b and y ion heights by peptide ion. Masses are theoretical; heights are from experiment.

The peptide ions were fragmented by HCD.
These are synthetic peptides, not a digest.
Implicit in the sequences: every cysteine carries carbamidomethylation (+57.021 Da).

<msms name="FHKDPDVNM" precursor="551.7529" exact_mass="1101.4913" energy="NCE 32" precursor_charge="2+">
<ms2>
<ion mz="150.058" intensity="43" ion="y1"/>
<ion mz="264.101" intensity="62" ion="y2"/>
<ion mz="285.135" intensity="100" ion="b2"/>
<ion mz="313.158" intensity="4" ion="b5 2+"/>
<ion mz="363.170" intensity="5" ion="y3"/>
<ion mz="370.672" intensity="60" ion="b6 2+"/>
<ion mz="413.230" intensity="17" ion="b3"/>
<ion mz="420.206" intensity="27" ion="b7 2+"/>
<ion mz="477.227" intensity="16" ion="b8 2+"/>
<ion mz="478.219" intensity="47" ion="y8 2+"/>
<ion mz="528.257" intensity="56" ion="b4"/>
<ion mz="575.249" intensity="14" ion="y5"/>
<ion mz="690.276" intensity="3" ion="y6"/>
<ion mz="740.336" intensity="47" ion="b6"/>
<ion mz="818.371" intensity="38" ion="y7"/>
<ion mz="839.405" intensity="54" ion="b7"/>
<ion mz="953.448" intensity="15" ion="b8"/>
<ion mz="955.430" intensity="21" ion="y8"/>
</ms2>
</msms>

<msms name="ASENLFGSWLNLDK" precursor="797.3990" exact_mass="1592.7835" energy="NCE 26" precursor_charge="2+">
<ms2>
<ion mz="147.113" intensity="7" ion="y1"/>
<ion mz="262.140" intensity="9" ion="y2"/>
<ion mz="402.162" intensity="7" ion="b4"/>
<ion mz="489.267" intensity="16" ion="y4"/>
<ion mz="515.246" intensity="21" ion="b5"/>
<ion mz="602.351" intensity="9" ion="y5"/>
<ion mz="662.314" intensity="11" ion="b6"/>
<ion mz="875.462" intensity="20" ion="y7"/>
<ion mz="932.484" intensity="80" ion="y8"/>
<ion mz="1079.552" intensity="100" ion="y9"/>
<ion mz="1192.636" intensity="16" ion="y10"/>
<ion mz="1306.679" intensity="10" ion="y11"/>
</ms2>
</msms>

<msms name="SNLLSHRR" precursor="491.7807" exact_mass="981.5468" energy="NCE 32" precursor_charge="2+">
<ms2>
<ion mz="175.119" intensity="100" ion="y1"/>
<ion mz="202.082" intensity="100" ion="b2"/>
<ion mz="278.159" intensity="5" ion="y4 2+"/>
<ion mz="315.166" intensity="60" ion="b3"/>
<ion mz="334.701" intensity="8" ion="y5 2+"/>
<ion mz="391.243" intensity="21" ion="y6 2+"/>
<ion mz="448.265" intensity="15" ion="y7 2+"/>
<ion mz="468.279" intensity="7" ion="y3"/>
<ion mz="555.311" intensity="22" ion="y4"/>
<ion mz="668.395" intensity="17" ion="y5"/>
<ion mz="808.442" intensity="35" ion="b7"/>
</ms2>
</msms>

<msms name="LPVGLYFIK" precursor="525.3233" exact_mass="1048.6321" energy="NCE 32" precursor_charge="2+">
<ms2>
<ion mz="147.113" intensity="10" ion="y1"/>
<ion mz="211.144" intensity="16" ion="b2"/>
<ion mz="260.197" intensity="5" ion="y2"/>
<ion mz="310.213" intensity="2" ion="b3"/>
<ion mz="342.210" intensity="1" ion="y5 2+"/>
<ion mz="367.234" intensity="4" ion="b4"/>
<ion mz="407.265" intensity="5" ion="y3"/>
<ion mz="420.255" intensity="1" ion="y7 2+"/>
<ion mz="468.781" intensity="100" ion="y8 2+"/>
<ion mz="480.318" intensity="1" ion="b5"/>
<ion mz="570.329" intensity="6" ion="y4"/>
<ion mz="643.381" intensity="1" ion="b6"/>
<ion mz="683.413" intensity="3" ion="y5"/>
<ion mz="740.434" intensity="50" ion="y6"/>
<ion mz="790.450" intensity="4" ion="b7"/>
<ion mz="839.503" intensity="31" ion="y7"/>
<ion mz="903.534" intensity="1" ion="b8"/>
<ion mz="936.555" intensity="15" ion="y8"/>
</ms2>
</msms>

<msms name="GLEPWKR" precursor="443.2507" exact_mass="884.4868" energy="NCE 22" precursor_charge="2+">
<ms2>
<ion mz="171.113" intensity="44" ion="b2"/>
<ion mz="175.119" intensity="6" ion="y1"/>
<ion mz="293.677" intensity="22" ion="y4 2+"/>
<ion mz="300.155" intensity="11" ion="b3"/>
<ion mz="303.214" intensity="2" ion="y2"/>
<ion mz="358.198" intensity="17" ion="y5 2+"/>
<ion mz="397.208" intensity="1" ion="b4"/>
<ion mz="414.740" intensity="3" ion="y6 2+"/>
<ion mz="489.293" intensity="3" ion="y3"/>
<ion mz="583.287" intensity="1" ion="b5"/>
<ion mz="586.346" intensity="100" ion="y4"/>
<ion mz="711.382" intensity="1" ion="b6"/>
<ion mz="715.389" intensity="22" ion="y5"/>
</ms2>
</msms>